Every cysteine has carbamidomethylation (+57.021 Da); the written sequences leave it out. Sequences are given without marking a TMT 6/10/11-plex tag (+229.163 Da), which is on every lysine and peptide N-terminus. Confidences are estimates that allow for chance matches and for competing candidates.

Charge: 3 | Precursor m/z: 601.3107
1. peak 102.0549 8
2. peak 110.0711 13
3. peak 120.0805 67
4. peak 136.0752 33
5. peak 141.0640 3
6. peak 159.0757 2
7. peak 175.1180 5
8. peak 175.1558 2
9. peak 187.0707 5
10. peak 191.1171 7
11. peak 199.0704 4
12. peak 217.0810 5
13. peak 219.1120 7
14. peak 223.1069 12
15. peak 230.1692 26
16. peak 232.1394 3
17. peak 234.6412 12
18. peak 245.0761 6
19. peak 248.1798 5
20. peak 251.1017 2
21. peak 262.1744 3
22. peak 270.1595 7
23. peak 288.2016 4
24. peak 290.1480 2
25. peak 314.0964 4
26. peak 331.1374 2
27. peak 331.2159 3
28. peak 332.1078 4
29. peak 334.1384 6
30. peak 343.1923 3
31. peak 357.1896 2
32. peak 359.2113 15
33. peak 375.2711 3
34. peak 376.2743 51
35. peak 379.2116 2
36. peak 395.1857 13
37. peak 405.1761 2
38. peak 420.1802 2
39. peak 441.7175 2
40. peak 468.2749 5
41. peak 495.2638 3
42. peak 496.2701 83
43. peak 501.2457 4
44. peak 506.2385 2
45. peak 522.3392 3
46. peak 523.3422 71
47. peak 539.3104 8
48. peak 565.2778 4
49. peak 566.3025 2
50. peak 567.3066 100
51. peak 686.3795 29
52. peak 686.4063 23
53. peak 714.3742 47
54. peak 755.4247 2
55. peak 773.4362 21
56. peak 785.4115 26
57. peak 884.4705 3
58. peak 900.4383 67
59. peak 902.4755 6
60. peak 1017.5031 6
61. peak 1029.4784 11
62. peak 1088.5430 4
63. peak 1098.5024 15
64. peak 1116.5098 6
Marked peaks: 376.2743 is y1 +K, 523.3422 is y2 +F, 262.1744 is y2^2, 686.4063 is y3 +Y, 773.4362 is y4 +S, 902.4755 is y5 +E, 1017.5031 is y6 +D, 1088.5430 is y7 +A, 359.2113 is b1 +E, 496.2701 is b2 +H, 567.3066 is b3 +A, 714.3742 is b4 +F, 785.4115 is b5 +A, 900.4383 is b6 +D, 1029.4784 is b7 +E, 1116.5098 is b8 +S, 755.4247 is y4-H2O, 884.4705 is y5-H2O, 441.7175 is b6-H2O^2, 506.2385 is b7-H2O^2, 1098.5024 is b8-H2O, 331.2159 is a1, 468.2749 is a2, 539.3104 is a3, 686.3795 is a4, 159.0757 is internal AD-CO, 187.0707 is internal AD, 191.1171 is internal AF-CO, 199.0704 is internal ES-H2O, 217.0810 is internal ES, 219.1120 is internal AF, 223.1069 is internal SY-CO, 245.0761 is internal DE, 251.1017 is internal SY, 290.1480 is internal AFA, 314.0964 is internal DES-H2O, 332.1078 is internal DES, 334.1384 is internal FAD, 405.1761 is internal AFAD, 102.0549 is Imm-E, 110.0711 is Imm-H, 120.0805 is Imm-F, 136.0752 is Imm-Y, 230.1692 is intact tag
Peptide call: EHAFADESYFK
Probability correct: 0.99
Calculated monoisotopic mass: 1800.9088 Da
Precursor error: +0.8 ppm
Intensity explained: 91%
Backbone bonds with an ion: 10 of 10
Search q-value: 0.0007
From protein: Large ribosomal subunit protein eL6 (NEMVEDRAFT_v1g236919, A7S4S4)
Species: Nematostella vectensis
Neutral mass: 1800.910 Da
Peptide ends: one end was not made by the enzyme
Order not shown by the fragments: none

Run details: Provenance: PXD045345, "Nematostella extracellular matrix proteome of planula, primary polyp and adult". The sample under study is from Nematostella vectensis. Sample details: material: decellularized mesoglea (extracellular matrix). The peptides come from proteins digested with trypsin. MS used: Q Exactive.